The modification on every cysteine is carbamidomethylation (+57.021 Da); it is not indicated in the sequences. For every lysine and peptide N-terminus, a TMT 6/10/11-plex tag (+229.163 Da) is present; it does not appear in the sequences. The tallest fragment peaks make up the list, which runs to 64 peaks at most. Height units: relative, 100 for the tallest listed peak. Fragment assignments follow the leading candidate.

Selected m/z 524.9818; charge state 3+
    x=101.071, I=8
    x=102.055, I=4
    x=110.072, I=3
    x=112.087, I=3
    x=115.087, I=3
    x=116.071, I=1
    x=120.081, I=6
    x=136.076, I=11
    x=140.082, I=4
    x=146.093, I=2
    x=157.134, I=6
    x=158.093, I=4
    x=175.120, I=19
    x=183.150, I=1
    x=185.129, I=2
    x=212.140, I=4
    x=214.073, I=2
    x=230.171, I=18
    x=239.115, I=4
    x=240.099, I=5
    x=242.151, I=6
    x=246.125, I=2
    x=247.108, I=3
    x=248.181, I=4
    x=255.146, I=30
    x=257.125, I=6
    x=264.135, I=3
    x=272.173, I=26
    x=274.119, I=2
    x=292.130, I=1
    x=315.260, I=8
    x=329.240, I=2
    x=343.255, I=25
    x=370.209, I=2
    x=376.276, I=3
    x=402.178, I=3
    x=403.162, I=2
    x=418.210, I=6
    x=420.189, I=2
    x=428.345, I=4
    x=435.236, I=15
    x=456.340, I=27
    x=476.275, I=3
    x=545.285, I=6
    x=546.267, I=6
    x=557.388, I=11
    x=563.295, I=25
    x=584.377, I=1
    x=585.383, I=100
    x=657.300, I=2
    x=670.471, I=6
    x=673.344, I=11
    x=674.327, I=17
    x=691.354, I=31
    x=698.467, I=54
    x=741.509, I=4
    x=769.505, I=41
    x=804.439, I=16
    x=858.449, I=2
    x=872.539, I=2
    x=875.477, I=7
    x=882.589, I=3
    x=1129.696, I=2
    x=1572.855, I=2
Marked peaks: y1 at 175.120; y2 at 272.173; y3 at 435.236; y4 at 563.295; y5 at 691.354; y6 at 804.439; y7 at 875.477; b1 at 343.255; b2 at 456.340; b3 at 585.383; b4 at 698.467; b5 at 769.505; b6 at 882.589; y1-NH3 at 158.093; y2-NH3 at 255.146; y3-NH3 at 418.210; y4-H2O at 545.285; y4-NH3 at 546.267; y5-NH3 at 674.327; y7-NH3 at 858.449; a1 at 315.260; a2 at 428.345; a3 at 557.388; a4 at 670.471; a5 at 741.509; internal LA-CO at 157.134; internal LA at 185.129; internal LQ at 242.151; internal QQ at 257.125; internal QY-CO at 264.135; internal QY at 292.130; internal LQQ at 370.209; internal QQY at 420.189; Q immonium at 101.071; E immonium at 102.055; R-NH3 immonium at 112.087; Y immonium at 136.076; tag ion at 230.171
Candidate: LLELALQQYPR (0.99)
Modifications: only the fixed ones | Mass error: -0.2 ppm | Share of listed intensity explained: 88% | Bond coverage: 10 of 10 | From protein: DnaJ homolog subfamily C member 1 (DNAJC1, Q96KC8) | Location: 504-514 | Order not fixed by the main ion series: none

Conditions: Sampled organism(s): Homo sapiens. Experimental condition: strain: iPSC line with NKX2-1 GFP and SFTPC tdTomato reporters; material: iPSC-derived alveolar epithelial type 2 cells; genotype: doxycycline-inducible KRAS G12D in AAVS1; extract: whole proteome; tmt mix: doxycycline vs vehicle. Protease for the digest: trypsin. Data were collected on Q Exactive HF-X. Peaks come from MaxQuant's processed lists, in which most multiply charged fragments are given as 1+.